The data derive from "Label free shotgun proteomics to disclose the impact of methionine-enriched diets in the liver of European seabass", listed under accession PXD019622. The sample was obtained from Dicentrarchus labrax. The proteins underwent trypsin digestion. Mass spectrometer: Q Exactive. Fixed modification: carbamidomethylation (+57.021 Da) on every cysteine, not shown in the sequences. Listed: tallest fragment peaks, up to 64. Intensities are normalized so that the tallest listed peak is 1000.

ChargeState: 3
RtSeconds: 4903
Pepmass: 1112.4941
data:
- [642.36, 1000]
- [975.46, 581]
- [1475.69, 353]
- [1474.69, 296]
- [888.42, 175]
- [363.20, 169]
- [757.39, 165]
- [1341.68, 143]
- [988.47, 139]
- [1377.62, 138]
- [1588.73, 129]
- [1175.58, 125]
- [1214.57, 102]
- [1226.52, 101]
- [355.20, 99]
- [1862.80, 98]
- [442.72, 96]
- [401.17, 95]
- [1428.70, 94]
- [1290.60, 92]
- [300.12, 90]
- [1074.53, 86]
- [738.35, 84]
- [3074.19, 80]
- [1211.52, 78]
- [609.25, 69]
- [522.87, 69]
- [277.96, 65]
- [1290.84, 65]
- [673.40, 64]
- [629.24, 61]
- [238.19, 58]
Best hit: AGVYPEKDQPESEDAMNPSDTVSMDPQLER
Match confidence: strong
Calculated monoisotopic mass: 3334.4606 Da | Share of listed intensity explained: 74% | Backbone bonds with an ion: 12 of 29 | From protein: Dynamin-2 (LOC127354314, A0A8C4I7Q2) | Observed mass: 3334.460 Da
Labelled peaks:
y5	642.36
y8	975.46
y13 13C	1475.69
y13	1474.69
y7	888.42
y6	757.39
b9	988.47
y12	1377.62
y14	1588.73
y10	1175.58
b11	1214.57
internal PEK	355.20
internal PSDT	401.17
y11	1290.60
internal PSD	300.12
y9	1074.53
internal PESEDA	629.24